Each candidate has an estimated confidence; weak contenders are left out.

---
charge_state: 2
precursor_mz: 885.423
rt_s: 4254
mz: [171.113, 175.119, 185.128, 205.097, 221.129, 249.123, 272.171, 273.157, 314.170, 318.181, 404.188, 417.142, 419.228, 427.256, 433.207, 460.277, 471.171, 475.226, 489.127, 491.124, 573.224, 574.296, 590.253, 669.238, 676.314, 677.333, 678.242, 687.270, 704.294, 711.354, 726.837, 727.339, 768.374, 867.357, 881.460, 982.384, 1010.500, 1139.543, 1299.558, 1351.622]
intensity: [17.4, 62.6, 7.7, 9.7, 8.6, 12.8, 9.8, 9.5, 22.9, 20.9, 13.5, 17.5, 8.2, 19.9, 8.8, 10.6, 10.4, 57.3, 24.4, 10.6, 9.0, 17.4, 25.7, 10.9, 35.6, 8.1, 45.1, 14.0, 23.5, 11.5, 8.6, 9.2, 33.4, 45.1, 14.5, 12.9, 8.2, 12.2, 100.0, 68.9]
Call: VAFTPDEEIGHGVNER, probability 0.98
Calculated mass: 1768.8380 Da | Matched intensity: 39% | Cleavages seen: 10 of 15 | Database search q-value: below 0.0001 | Neutral mass: 1768.831 Da
Assigned peaks:
* 171.113 = b2
* 175.119 = y1
* 318.181 = b3
* 419.228 = b4
* 471.171 = internal-PDEE
* 574.296 = y5
* 676.314 = y12++
* 711.354 = y6
* 726.837 = y13++
* 727.339 = y13++ 13C
* 768.374 = y7
* 881.460 = y8
* 1010.500 = y9
* 1139.543 = y10
* 1351.622 = y12

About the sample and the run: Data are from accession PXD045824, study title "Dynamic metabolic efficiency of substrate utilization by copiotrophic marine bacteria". The study covers Alteromonas macleodii and Ruegeria pomeroyi DSS-3. Sample conditions: strain: DSS-3; material: cells; medium: acetate. Digestion protease: trypsin. Spectra were acquired on Orbitrap Fusion.